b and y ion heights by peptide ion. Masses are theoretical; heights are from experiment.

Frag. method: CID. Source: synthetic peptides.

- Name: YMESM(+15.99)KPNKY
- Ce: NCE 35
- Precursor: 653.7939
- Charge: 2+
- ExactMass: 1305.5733
mass/charge;Relative;annotation
295.1111;302;b2
310.1761;92;y2
325.1870;13;y5²⁺
398.7047;23;y6²⁺
424.1537;191;b3
424.2191;191;y3
442.1880;66;b7²⁺
442.2207;66;y7²⁺
499.2095;12;b8²⁺
506.7420;220;y8²⁺
511.1857;66;b4
521.2719;341;y4
563.2570;1000;b9²⁺
572.2623;583;y9²⁺
649.3668;4;y5
658.2211;25;b5
786.3161;142;b6
796.4022;97;y6
883.3688;373;b7
883.4342;373;y7
997.4117;78;b8
1012.4768;377;y8
1125.5067;19;b9
1143.5173;9;y9

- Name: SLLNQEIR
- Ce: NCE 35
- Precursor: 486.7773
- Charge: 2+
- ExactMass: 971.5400
mass/charge;Relative;annotation
175.1190;143;y1
201.1234;383;b2
288.2030;153;y2
314.2074;183;b3
330.1772;10;y5²⁺
386.7192;767;y6²⁺
417.2456;149;y3
428.2504;75;b4
443.2613;51;y7²⁺
545.3042;172;y4
556.3090;55;b5
659.3471;745;y5
685.3515;78;b6
772.4312;1000;y6
798.4356;100;b7
885.5153;2;y7

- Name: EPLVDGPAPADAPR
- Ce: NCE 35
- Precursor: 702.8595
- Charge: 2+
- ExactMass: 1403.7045
mass/charge;Relative;annotation
227.1026;3;b2
272.1717;117;y2
340.1867;11;b3
343.2088;164;y3
349.1850;3;y7²⁺
397.7114;9;y8²⁺
426.2221;18;y9²⁺
439.2551;48;b4
458.2358;100;y4
483.7356;10;y10²⁺
529.2729;32;y5
533.2698;96;y11²⁺
554.2820;54;b5
589.8118;108;y12²⁺
611.3035;50;b6
626.3256;910;y6
638.3383;25;y13²⁺
697.3628;23;y7
779.3934;43;b8
794.4155;440;y8
851.4370;900;y9
876.4462;2;b9
947.4833;9;b10
966.4639;1000;y10
1062.5103;82;b11
1065.5323;93;y11
1133.5474;15;b12
1178.6165;17;y12
1230.6001;2;b13

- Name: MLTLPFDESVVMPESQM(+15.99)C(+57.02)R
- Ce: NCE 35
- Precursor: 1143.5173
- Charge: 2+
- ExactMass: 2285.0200
mass/charge;Relative;annotation
335.1496;1;y2
346.1795;8;b3
459.2636;8;b4
482.1850;9;y3
556.3163;7;b5
577.2436;3;y9²⁺
610.2436;12;y4
670.2938;1;y11²⁺
697.2756;64;y5
703.3848;4;b6
792.3286;9;y13²⁺
818.4117;17;b7
826.3182;13;y6
914.3892;210;y15²⁺
923.3710;1000;y7
947.4543;17;b8
970.9312;115;y16²⁺
1021.4550;25;y17²⁺
1034.4863;14;b9
1054.4115;676;y8
1077.9971;6;y18²⁺
1133.5547;20;b10
1153.4799;210;y9
1232.6232;179;b11
1252.5482;61;y10
1339.5803;93;y11
1363.6636;71;b12
1460.7164;4;b13
1468.6229;64;y12
1583.6498;27;y13
1589.7590;15;b14
1676.7910;5;b15
1730.7183;13;y14
1804.8496;5;b16
1827.7710;201;y15
1940.8551;2;y16
1951.8850;6;b17

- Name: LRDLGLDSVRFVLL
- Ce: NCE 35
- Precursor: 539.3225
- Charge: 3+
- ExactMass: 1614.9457
mass/charge;Relative;annotation
245.1860;89;y2
270.1924;1;b2
278.1661;1;b5²⁺
324.2156;1;y5²⁺
334.7081;2;b6²⁺
344.2544;3;y3
373.7498;2;y6²⁺
385.2194;1;b3
392.2216;10;b7²⁺
417.2658;9;y7²⁺
435.7376;9;b8²⁺
474.7793;12;y8²⁺
485.2718;12;b9²⁺
491.3228;13;y4
498.3035;1;b4
531.3213;1;y9²⁺
555.3250;2;b5
563.3224;25;b10²⁺
616.3741;2;y11²⁺
636.8566;29;b11²⁺
647.4239;23;y5
668.4090;7;b6
673.8876;1;y12²⁺
686.3908;387;b12²⁺
742.9328;1000;b13²⁺
746.4923;7;y6
751.9381;2;y13²⁺
783.4359;3;b7
833.5244;7;y7
870.4680;2;b8
948.5513;2;y8

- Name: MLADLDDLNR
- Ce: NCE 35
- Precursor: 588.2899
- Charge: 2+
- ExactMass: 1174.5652
mass/charge;Relative;annotation
175.1190;14;y1
245.1318;191;b2
289.1619;50;y2
316.1689;109;b3
373.1956;22;y6²⁺
402.2459;53;y3
431.1959;134;b4
466.2276;51;y8²⁺
517.2729;184;y4
522.7697;79;y9²⁺
544.2800;171;b5
632.2998;399;y5
659.3069;74;b6
745.3839;218;y6
774.3339;56;b7
860.4108;349;y7
887.4179;41;b8
931.4479;1000;y8
1001.4608;39;b9
1044.5320;54;y9

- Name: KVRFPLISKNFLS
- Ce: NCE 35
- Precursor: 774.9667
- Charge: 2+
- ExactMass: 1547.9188
mass/charge;Relative;annotation
219.1339;1;y2
228.1707;1;b2
348.1898;3;y6²⁺
366.2024;5;y3
371.2421;2;b6²⁺
384.2718;34;b3
404.7318;1;y7²⁺
461.2738;1;y8²⁺
471.3002;9;b8²⁺
480.2453;1;y4
531.3401;42;b4
535.3477;43;b9²⁺
583.3344;98;y10²⁺
592.3691;59;b10²⁺
608.3402;27;y5
628.3929;12;b5
661.3850;22;y11²⁺
665.9033;194;b11²⁺
695.3723;89;y6
710.9192;47;y12²⁺
722.4454;1000;b12²⁺
741.4770;59;b6
808.4564;19;y7
854.5611;212;b7
921.5404;3;y8
941.5931;31;b8
1018.5931;26;y9
1069.6881;99;b9
1165.6616;23;y10
1183.7310;15;b10
1321.7627;7;y11
1330.7994;2;b11
1420.8311;7;y12

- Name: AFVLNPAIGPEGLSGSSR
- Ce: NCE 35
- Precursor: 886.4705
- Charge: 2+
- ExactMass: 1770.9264
mass/charge;Relative;annotation
262.1510;1;y2
318.1812;65;b3
349.1830;3;y3
406.2045;23;y4
431.2653;37;b4
445.2223;1;y9²⁺
493.2365;57;y5
530.2751;2;y11²⁺
545.3082;126;b5
565.7936;4;y12²⁺
606.3206;11;y6
614.3200;72;y13²⁺
642.3610;12;b6
663.3420;60;y7
671.3415;74;y14²⁺
713.3981;82;b7
727.8835;78;y15²⁺
777.4177;48;y16²⁺
792.3846;8;y8
826.4822;371;b8
850.9520;3;y17²⁺
883.5036;1;b9
889.4374;6;y9
946.4589;1000;y10
980.5564;1;b10
1059.5430;141;y11
1109.5990;22;b11
1130.5801;40;y12
1166.6205;7;b12
1227.6328;885;y13
1279.7045;36;b13
1341.6757;188;y14
1366.7366;25;b14
1423.7579;5;b15
1454.7598;26;y15
1510.7900;9;b16
1553.8282;3;y16
1597.8220;6;b17

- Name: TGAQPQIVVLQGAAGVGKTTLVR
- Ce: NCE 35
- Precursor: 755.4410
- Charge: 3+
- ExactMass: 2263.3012
mass/charge;Relative;annotation
230.1135;12;b3
244.6632;1;y4²⁺
274.1874;1;y2
295.1870;1;y5²⁺
358.1721;45;b4
359.2345;13;y6²⁺
387.2714;3;y3
387.7452;3;y7²⁺
437.2794;8;y8²⁺
455.2249;12;b5
488.3191;5;y4
501.3087;2;y10²⁺
565.3380;21;y12²⁺
583.2834;28;b6
629.3673;13;y13²⁺
685.9094;30;y14²⁺
696.3675;22;b7
717.4617;55;y6
774.4832;11;y7
784.9778;71;y16²⁺
795.4359;11;b8
838.4781;5;b18²⁺
873.5516;7;y8
905.5491;22;y18²⁺
930.5731;16;y9
939.5258;3;b20²⁺
954.0754;1000;y19²⁺
996.0678;8;b21²⁺
1001.6102;9;y10
1007.5884;6;b10
1018.1047;52;y20²⁺
1045.6021;23;b22²⁺
1053.6233;18;y21²⁺
1072.6473;2;y11
1129.6688;3;y12
1135.6470;3;b11
1192.6685;1;b12
1257.7274;2;y13
1263.7056;1;b13
1334.7427;1;b14
1370.8114;1;y14
1391.7642;1;b15
1490.8325;1;b16
1547.8540;1;b17

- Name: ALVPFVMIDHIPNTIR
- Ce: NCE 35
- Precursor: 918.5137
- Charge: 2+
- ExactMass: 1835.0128
mass/charge;Relative;annotation
284.1969;4;b3
288.2030;4;y2
381.2496;3;b4
389.2507;6;y3
483.2618;4;y8²⁺
503.2936;5;y4
528.3181;26;b5
539.8038;5;y9²⁺
562.3021;3;b10²⁺
600.3464;326;y5
605.3240;13;y10²⁺
627.3865;27;b6
654.8583;18;y11²⁺
667.3705;5;b12²⁺
713.4304;68;y6
724.3920;2;b13²⁺
728.3925;10;y12²⁺
758.4269;23;b7
774.9158;10;b14²⁺
776.9189;1000;y13²⁺
826.4531;116;y14²⁺
831.4578;4;b15²⁺
850.4894;111;y7
871.5110;24;b8
965.5163;99;y8
986.5380;15;b9
1078.6003;78;y9
1123.5969;64;b10
1209.6409;133;y10
1236.6809;178;b11
1308.7092;27;y11
1333.7336;5;b12
1447.7766;3;b13
1455.7777;12;y12
1548.8243;4;b14
1552.8304;83;y13
1651.8988;1;y14
1661.9083;13;b15